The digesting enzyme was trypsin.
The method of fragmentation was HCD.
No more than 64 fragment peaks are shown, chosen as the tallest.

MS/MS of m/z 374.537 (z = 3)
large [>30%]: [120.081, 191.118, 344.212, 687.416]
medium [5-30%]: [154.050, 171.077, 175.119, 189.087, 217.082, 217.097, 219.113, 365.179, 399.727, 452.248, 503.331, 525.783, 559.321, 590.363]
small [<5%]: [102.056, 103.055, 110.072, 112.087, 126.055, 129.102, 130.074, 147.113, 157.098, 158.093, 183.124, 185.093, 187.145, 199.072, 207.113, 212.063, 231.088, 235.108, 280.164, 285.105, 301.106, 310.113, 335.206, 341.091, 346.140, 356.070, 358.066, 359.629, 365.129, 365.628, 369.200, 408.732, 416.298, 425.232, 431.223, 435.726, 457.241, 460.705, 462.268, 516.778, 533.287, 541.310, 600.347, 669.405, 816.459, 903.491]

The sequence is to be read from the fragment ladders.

The precursor ion (m/z 374.537, charge 3+) has a neutral mass of 1120.589 Da.

Reading the y ions from the C-terminus, with water plus a proton (19.018) as the start:
y1 147.113: +128.095 = K
y3 416.298: +269.185 = tentatively L/I + R, order unknown
y4 503.331: +87.033 = S
y5 590.363: +87.032 = S
y6 687.416: +97.053 = P
y7 816.459: +129.043 = E
y8 903.491: +87.032 = S
Remaining mass between the last y ion and MH+: 218.11 = tentatively A + F, order unknown

Sequence with mass gaps: [gap 218.11]SEPSS[gap 269.185]K.

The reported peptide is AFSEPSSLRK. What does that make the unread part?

218.11: AF, 218.106 by calculation
269.185: LR, 269.185 by calculation
Total: 1120.588 Da calculated, 1120.589 Da from the precursor.

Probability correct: 0.99
What each peak is: 102.056 -> imm(E); 112.087 -> imm(R-NH3); 120.081 -> imm(F); 129.102 -> y1-H2O; 147.113 -> y1; 157.098 -> int PS-CO; 185.093 -> int PS; 189.087 -> int SE-CO; 191.118 -> a2; 199.072 -> int SE-H2O; 207.113 -> int FS-CO; 217.082 -> int SE; 217.097 -> int FS-H2O; 219.113 -> b2; 235.108 -> int FS; 335.206 -> y6-H2O++; 344.212 -> y6++; 399.727 -> y7-H2O++; 408.732 -> y7++; 416.298 -> y3; 452.248 -> y8++; 503.331 -> y4; 516.778 -> y9-H2O++; 525.783 -> y9++; 541.310 -> int PSSLR; 590.363 -> y5; 669.405 -> y6-H2O; 687.416 -> y6; 816.459 -> y7; 903.491 -> y8